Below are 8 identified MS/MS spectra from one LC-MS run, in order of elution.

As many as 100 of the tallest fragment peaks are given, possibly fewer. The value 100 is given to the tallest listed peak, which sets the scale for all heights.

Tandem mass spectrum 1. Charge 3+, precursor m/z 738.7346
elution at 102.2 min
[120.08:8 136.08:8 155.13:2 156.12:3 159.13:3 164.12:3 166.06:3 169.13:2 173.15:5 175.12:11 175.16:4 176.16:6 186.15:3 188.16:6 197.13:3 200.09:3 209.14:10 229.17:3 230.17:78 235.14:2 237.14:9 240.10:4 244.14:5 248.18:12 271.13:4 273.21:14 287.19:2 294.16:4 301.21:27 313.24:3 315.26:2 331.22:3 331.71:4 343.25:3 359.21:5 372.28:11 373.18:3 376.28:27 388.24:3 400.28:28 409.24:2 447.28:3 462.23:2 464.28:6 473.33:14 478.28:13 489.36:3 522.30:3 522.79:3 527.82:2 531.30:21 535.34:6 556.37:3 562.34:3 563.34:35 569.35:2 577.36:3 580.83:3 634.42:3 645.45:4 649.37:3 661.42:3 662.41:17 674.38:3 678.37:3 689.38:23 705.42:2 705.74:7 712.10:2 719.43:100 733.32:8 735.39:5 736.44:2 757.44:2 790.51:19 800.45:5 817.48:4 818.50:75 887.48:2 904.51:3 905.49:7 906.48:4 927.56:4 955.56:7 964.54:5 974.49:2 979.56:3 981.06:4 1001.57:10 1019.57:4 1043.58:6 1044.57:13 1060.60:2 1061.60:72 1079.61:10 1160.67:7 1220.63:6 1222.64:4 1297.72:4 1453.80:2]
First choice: (+229.16)-AVYVGVHVPFSK(+229.16)ES(+79.97)R via the M+1 peak - 90%; alternatively (+229.16)-AVYVGVHVPFS(+79.97)K(+229.16)ESR via the M+1 peak - 10%
The peaks do not settle the modification site.
Elemental formula: C93[13C]8H160N23[15N]2O28P
Explained intensity: 67%
Taxon: Mus musculus
Stretches of unproven order: P9-S14
Ion assignments under the best match: immonium F 120.08, immonium Y 136.08, internal VP-CO 169.13, y1 175.12, internal VP 197.13, internal VH-CO 209.14, intact tag 230.17, internal VH 237.14, y2-H3PO4 244.14, a1 273.21, internal GVH 294.16, b1 301.21, a2 372.28, y3-H3PO4 373.18, b2 400.28, y5-H3PO4++ 409.24, b7++ 478.28, b8++ 527.82, y7-H3PO4++ 531.30, a3 535.34, b3 563.34, y8-H3PO4++ 580.83, a4 634.42, y9-H3PO4++ 649.37, b4 662.41, parent-H3PO4+++ 705.74, b5 719.43, a6 790.51, y5-H3PO4 817.48, b6 818.50, a7 927.56, b7 955.56, y6-H3PO4 964.54, y7-H3PO4 1061.60, y8-H3PO4 1160.67, y9-H3PO4 1297.72

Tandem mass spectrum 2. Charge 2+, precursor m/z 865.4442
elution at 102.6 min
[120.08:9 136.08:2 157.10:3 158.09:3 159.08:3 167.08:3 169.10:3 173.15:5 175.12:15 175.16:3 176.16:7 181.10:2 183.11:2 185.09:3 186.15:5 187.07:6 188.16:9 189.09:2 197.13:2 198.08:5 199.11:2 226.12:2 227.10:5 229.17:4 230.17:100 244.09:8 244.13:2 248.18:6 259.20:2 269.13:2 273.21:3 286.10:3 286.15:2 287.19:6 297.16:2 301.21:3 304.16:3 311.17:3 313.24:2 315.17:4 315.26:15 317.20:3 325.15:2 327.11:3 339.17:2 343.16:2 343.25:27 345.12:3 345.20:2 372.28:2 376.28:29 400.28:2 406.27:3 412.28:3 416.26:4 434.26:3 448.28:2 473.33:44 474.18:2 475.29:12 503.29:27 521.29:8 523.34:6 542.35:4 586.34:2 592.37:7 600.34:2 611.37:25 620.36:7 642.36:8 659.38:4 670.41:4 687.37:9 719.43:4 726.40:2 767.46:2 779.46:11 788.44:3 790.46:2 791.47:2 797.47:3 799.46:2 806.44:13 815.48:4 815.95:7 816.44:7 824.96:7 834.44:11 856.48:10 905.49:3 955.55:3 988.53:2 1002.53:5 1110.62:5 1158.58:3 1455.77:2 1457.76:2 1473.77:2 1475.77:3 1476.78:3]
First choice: (+229.16)-LC(+57.02)PSFPASS(+79.97)PK(+229.16) via the M+1 peak - 85%; alternatively none of these - 15%
Elemental formula: C69[13C]8H124N15[15N]2O23PS
Explained intensity: 50%
Taxon: Mus musculus
Stretches of unproven order: P6-A7, S8-S9
Ion assignments: immonium F 120.08, intact tag 230.17, a1 315.26, internal C(+57.02)PS-H2O 327.11, b1 343.25, internal C(+57.02)PS 345.12, y1 376.28, y2 473.33, a2 475.29, b2 503.29, y3-H3PO4 542.35, b3 600.34, a4 659.38, b4 687.37, y6-H3PO4 797.47, a5 806.44, parent-H3PO4++ 815.95, b5 834.44, b7 1002.53, b9-H3PO4 1158.58

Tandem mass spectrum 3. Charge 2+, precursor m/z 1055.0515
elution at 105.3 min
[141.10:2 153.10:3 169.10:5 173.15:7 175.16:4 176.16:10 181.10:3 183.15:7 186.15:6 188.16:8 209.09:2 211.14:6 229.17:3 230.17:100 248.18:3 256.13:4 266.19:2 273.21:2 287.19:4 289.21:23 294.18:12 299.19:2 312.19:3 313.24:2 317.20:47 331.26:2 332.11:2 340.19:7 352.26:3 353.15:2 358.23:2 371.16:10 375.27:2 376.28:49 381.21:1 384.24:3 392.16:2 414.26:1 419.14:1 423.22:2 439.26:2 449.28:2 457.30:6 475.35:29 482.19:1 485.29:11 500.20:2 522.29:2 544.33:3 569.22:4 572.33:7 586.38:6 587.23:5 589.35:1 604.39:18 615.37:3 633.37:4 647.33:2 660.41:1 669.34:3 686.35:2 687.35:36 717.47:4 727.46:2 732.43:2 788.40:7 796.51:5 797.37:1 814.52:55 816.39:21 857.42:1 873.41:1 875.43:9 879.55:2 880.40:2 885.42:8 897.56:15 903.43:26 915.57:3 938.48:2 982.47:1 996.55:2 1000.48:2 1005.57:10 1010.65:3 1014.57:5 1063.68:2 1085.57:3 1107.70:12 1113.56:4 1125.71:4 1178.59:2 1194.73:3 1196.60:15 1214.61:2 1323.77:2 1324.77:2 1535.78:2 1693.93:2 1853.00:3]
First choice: (+229.16)-SPASDESPLT(+79.97)PLEVK(+229.16) via the M+1 peak - 99%
Elemental formula: C84[13C]8H153N18[15N]2O33P
Explained intensity: 80%
Taxon: Mus musculus
Stretches of unproven order: none
Ion assignments: internal PA-CO 141.10, internal PA 169.10, internal PL-CO 183.15, internal PL 211.14, intact tag 230.17, internal PAS 256.13, a1 289.21, b1 317.20, internal SDE 332.11, internal PLE 340.19, internal PASD 371.16, y1 376.28, internal PLT(+79.97) 392.16, b2 414.26, internal SDES 419.14, internal PLEV 439.26, a3 457.30, y2 475.35, b3 485.29, internal PASDE 500.20, a4 544.33, b4 572.33, y3-H2O 586.38, internal PASDES 587.23, y3 604.39, b5-H2O 669.34, b5 687.35, y4 717.47, a6 788.40, y5-H2O 796.51, y5 814.52, b6 816.39, a7 875.43, b7-H2O 885.42, y6-H3PO4 897.56, b7 903.43, b8-H2O 982.47, b8 1000.48, parent-H3PO4++ 1005.57, y7-H3PO4 1010.65, a9 1085.57, y8-H3PO4 1107.70, b9 1113.56, y9-H3PO4 1194.73, b10-H3PO4 1196.60, y10-H3PO4 1323.77, y10-H3PO4 isotope 1324.77, b13-H3PO4 1535.78, y14-H3PO4 1693.93

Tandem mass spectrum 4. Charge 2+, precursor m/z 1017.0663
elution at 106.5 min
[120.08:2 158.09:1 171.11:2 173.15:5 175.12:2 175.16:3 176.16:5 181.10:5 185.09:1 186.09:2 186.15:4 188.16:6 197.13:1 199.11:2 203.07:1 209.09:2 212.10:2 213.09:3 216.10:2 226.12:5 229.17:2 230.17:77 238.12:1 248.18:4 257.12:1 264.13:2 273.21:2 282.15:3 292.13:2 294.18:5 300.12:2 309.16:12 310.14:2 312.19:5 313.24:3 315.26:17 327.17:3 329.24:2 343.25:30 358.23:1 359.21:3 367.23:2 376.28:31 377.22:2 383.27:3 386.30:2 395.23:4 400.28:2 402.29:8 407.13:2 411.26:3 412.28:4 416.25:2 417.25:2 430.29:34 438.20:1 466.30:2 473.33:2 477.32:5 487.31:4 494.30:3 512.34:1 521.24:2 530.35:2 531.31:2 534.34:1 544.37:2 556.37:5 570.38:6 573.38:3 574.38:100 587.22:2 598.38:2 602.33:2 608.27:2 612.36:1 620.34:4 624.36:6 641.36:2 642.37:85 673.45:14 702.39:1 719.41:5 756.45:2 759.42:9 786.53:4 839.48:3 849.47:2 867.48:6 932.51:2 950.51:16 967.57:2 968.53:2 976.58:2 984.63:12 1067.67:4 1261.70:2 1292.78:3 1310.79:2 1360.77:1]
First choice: (+229.16)-LSPDPQT(+79.97)PTLVPTK(+229.16) via the M+1 peak - 98%
Elemental formula: C83[13C]8H153N18[15N]2O29P
Explained intensity: 76%
Taxon: Mus musculus
Stretches of unproven order: P3-D4, P5-Q6, P8-T9
Ion assignments: internal PT-CO 171.11, internal PT-H2O 181.10, internal SP 185.09, internal VP 197.13, internal PT 199.11, internal PD 213.09, internal PQ 226.12, intact tag 230.17, internal PTL-H2O 294.18, internal SPD 300.12, internal PDP 310.14, internal PTL 312.19, a1 315.26, b1 343.25, y1 376.28, a2 402.29, internal PQT(+79.97) 407.13, internal PTLV 411.26, b2-H2O 412.28, b2 430.29, internal PDPQ 438.20, y2 477.32, y8-H3PO4++ 534.34, y3-H2O 556.37, y3 574.38, b4-H2O 624.36, b4 642.37, y4 673.45, y5 786.53, a6 839.48, b6-H2O 849.47, b6 867.48, b7-H3PO4 950.51, parent-H3PO4++ 967.57, y7 984.63, y8-H3PO4 1067.67, b10-H3PO4 1261.70, y10-H3PO4 1292.78, b11-H3PO4 1360.77

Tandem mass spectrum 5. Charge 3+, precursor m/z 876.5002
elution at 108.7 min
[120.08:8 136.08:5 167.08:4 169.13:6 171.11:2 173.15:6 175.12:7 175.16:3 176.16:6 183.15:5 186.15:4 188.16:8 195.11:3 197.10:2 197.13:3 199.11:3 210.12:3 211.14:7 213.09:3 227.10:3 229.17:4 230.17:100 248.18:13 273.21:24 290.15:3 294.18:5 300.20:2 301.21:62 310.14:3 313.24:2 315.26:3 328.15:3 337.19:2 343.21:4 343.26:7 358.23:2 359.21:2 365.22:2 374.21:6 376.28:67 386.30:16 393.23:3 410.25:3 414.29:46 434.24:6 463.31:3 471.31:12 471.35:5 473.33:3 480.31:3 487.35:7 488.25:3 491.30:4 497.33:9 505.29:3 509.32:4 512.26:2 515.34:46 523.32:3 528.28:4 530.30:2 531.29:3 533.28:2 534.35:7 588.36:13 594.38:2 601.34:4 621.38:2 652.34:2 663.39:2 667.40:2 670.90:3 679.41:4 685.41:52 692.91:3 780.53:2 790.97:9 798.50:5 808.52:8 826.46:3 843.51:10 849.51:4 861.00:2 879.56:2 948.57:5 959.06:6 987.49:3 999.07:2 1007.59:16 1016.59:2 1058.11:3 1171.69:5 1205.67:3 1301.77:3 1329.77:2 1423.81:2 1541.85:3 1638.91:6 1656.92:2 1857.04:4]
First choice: (+229.16)-AITPPVAS(+79.97)PVGRPLYLPPDK(+229.16) via the M+1 peak - 99%
Elemental formula: C114[13C]8H199N26[15N]2O33P
Explained intensity: 73%
Taxon: Mus musculus
Stretches of unproven order: P4-V6, P9-V10, G11-R12, P13-Y15
Ion assignments: immonium Y 136.08, internal PV-CO 169.13, internal VA 171.11, internal PL-CO 183.15, internal PP 195.11, internal PV 197.13, internal TP 199.11, internal PL 211.14, internal PD 213.09, intact tag 230.17, a1 273.21, internal PPV 294.18, b1 301.21, internal PPD 310.14, y4++ 343.21, internal PPVA 365.22, internal PLY 374.21, y1 376.28, a2 386.30, internal PVGR 410.25, b2 414.29, a3 487.35, y2 491.30, b3-H2O 497.33, b3 515.34, y3 588.36, b4-H2O 594.38, y4-H2O 667.40, b12-H3PO4++ 679.41, y4 685.41, y10++ 692.91, a6 780.53, y12++ 790.97, y5 798.50, b6 808.52, parent-H3PO4+++ 843.51, y14-H3PO4++ 861.00, b7 879.56, b8-H3PO4 948.57, y16-H3PO4++ 959.06, y17-H3PO4++ 1007.59, y18-H3PO4++ 1058.11, y8 1171.69

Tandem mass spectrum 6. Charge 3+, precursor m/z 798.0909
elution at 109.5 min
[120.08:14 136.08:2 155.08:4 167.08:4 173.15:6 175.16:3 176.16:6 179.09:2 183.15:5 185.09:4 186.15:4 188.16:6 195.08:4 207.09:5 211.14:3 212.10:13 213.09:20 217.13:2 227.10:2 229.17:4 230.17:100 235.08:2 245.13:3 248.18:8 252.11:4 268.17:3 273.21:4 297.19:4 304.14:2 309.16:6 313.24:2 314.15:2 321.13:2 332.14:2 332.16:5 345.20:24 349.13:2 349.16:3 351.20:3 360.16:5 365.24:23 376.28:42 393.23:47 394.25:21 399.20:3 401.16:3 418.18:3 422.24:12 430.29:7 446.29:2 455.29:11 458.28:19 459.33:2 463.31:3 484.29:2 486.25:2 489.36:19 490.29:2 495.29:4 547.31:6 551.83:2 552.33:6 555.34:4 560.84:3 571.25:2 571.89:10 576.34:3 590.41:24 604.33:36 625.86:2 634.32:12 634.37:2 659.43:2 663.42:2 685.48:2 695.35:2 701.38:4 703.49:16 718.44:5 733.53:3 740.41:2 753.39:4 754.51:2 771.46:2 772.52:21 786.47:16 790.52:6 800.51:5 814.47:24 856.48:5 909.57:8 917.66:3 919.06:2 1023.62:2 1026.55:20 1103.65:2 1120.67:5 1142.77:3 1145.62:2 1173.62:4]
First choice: (+229.16)-YPGGPLPDFPNHS(+79.97)LTLK(+229.16) via the M+1 peak - 99%
Elemental formula: C103[13C]8H170N23[15N]2O31P
Explained intensity: 67%
Taxon: Mus musculus
Stretches of unproven order: P7-D8, P10-S13
Ion assignments: immonium F 120.08, immonium Y 136.08, internal PG 155.08, internal PL-CO 183.15, internal PD-CO 185.09, internal PL 211.14, internal PN 212.10, internal PD 213.09, internal FP-CO 217.13, intact tag 230.17, internal FP 245.13, internal NH 252.11, internal GPL 268.17, internal PGGP 309.16, internal PNH 349.16, internal PDF 360.16, a1 365.24, y1 376.28, b1 393.23, internal PGGPL 422.24, y6-H3PO4++ 455.29, y2 489.36, b2 490.29, b3 547.31, y8-H3PO4++ 560.84, internal PDFPN 571.25, a4 576.34, y3 590.41, b4 604.33, y9-H3PO4++ 634.37, y4-H2O 685.48, b5 701.38, y4 703.49, y11-H3PO4++ 740.41, y5-H3PO4 772.52, a6 786.47, b6 814.47, y6-H3PO4 909.57, y7-H3PO4 1023.62, b8 1026.55, y8-H3PO4 1120.67, a9 1145.62, b9 1173.62

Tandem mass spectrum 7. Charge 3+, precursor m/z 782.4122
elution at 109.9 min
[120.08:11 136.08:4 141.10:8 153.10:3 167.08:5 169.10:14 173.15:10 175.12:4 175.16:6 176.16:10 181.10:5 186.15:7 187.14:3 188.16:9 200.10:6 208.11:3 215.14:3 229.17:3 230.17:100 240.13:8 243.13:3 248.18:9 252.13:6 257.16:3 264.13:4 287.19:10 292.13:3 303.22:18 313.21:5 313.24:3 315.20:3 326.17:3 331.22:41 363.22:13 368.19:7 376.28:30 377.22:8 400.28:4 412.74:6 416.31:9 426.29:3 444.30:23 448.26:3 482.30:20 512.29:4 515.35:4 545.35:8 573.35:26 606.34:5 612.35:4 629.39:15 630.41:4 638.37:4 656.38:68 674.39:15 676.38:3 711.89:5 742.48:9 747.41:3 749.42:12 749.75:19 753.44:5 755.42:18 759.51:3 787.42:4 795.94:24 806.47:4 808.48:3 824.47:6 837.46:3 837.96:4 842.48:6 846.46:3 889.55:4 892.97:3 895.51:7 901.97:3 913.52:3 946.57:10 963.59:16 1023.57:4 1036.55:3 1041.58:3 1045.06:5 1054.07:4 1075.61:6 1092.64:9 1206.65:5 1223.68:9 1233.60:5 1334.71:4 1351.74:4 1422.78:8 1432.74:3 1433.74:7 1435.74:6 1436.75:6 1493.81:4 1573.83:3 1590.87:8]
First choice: (+229.16)-TLET(+79.97)PAAQMEGFLNRK(+229.16) via the M+1 peak - 99%
Elemental formula: C94[13C]8H169N24[15N]2O32PS
Explained intensity: 70%
Taxon: Mus musculus
Stretches of unproven order: G11-F12, L13-R15
Ion assignments: immonium F 120.08, internal PA-CO 141.10, internal PA 169.10, internal AQ 200.10, internal LE-CO 215.14, intact tag 230.17, internal PAA 240.13, internal LE 243.13, a1 303.22, y3-NH3++ 315.20, b1 331.22, internal PAAQ 368.19, y1 376.28, a2 416.31, b2-H2O 426.29, b2 444.30, y6++ 482.30, y2-NH3 515.35, a3 545.35, b3 573.35, y8++ 612.35, y3-NH3 629.39, b4-H3PO4 656.38, y9++ 676.38, y10++ 711.89, y4-NH3 742.48, y11++ 747.41, parent-H3PO4+++ 749.42, parent-H3PO4+++ isotope 749.75, b5-H3PO4 753.44, y4 759.51, y12-NH3++ 787.42, y12++ 795.94, b6-H3PO4 824.47, y13-H3PO4++ 837.46, y13-H3PO4++ isotope 837.96, y5-NH3 889.55, b7-H3PO4 895.51, y14-H3PO4++ 901.97, y6-NH3 946.57, y6 963.59, b8-H3PO4 1023.57, y7-NH3 1075.61, y7 1092.64, y8-NH3 1206.65, y8 1223.68, y9-NH3 1334.71, y9 1351.74, y10 1422.78, y11 1493.81, y12-NH3 1573.83, y12 1590.87

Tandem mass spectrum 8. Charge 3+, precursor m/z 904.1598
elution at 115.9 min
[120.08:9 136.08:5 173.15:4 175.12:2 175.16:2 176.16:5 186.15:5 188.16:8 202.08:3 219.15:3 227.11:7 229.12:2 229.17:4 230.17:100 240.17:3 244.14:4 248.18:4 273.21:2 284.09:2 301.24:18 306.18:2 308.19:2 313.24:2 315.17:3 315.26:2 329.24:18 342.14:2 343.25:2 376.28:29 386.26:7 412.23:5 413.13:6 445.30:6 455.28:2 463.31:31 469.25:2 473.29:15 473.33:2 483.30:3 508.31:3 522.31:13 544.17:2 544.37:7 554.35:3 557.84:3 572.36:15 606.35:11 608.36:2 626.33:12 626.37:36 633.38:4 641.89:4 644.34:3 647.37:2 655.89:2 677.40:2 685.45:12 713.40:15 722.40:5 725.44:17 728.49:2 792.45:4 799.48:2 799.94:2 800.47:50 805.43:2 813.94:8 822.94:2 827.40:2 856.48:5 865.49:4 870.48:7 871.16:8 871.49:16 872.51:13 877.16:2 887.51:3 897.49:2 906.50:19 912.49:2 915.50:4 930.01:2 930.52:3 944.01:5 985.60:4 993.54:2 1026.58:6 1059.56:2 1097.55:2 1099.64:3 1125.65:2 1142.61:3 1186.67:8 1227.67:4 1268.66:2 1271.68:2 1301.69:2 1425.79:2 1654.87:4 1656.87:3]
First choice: (+229.16)-VGSVLDSRVS(+79.97)VDSNLFVYSK(+229.16) via the M+1 peak - 90%
Elemental formula: C112[13C]8H196N27[15N]2O39P
Explained intensity: 75%
Taxon: Mus musculus
Stretches of unproven order: V9-V11
Ion assignments: immonium F 120.08, immonium Y 136.08, internal SN 202.08, internal LD 229.12, intact tag 230.17, internal SR 244.14, a1 301.24, internal SNL 315.17, b1 329.24, y1 376.28, b2 386.26, a3 445.30, b3-H2O 455.28, y2 463.31, b3 473.29, b8++ 522.31, a4 544.37, b4-H2O 554.35, b4 572.36, b10-H3PO4++ 606.35, y3-H2O 608.36, y3 626.37, b11-H3PO4++ 655.89, b5 685.45, b12-H3PO4++ 713.40, y4 725.44, b6 800.47, b14-H3PO4++ 813.94, b15-H3PO4++ 870.48, parent-H3PO4+++ 871.16, parent-H3PO4+++ isotope 871.49, y5 872.51, b7 887.51, y14-H3PO4++ 906.50, b16-H3PO4++ 944.01, y6 985.60, b17-H3PO4++ 993.54, b8-NH3 1026.58, y7 1099.64, b9-NH3 1125.65, y8 1186.67, y9 1301.69, b12-H3PO4 1425.79

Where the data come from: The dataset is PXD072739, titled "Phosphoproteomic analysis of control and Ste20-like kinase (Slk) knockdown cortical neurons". Sampled organism(s): Mus musculus. Neurons lysed in SDS buffer with phosphatase inhibitors, lyophilized, trypsin digested, TMT10plex labelled, pooled, phosphopeptide enriched, fractionated by hydrophilic ion chromatography, analysed by nano LC-MS/MS on a Q Exactive. enzyme=trypsin. Recorded with HCD fragmentation (instrument: Q Exactive).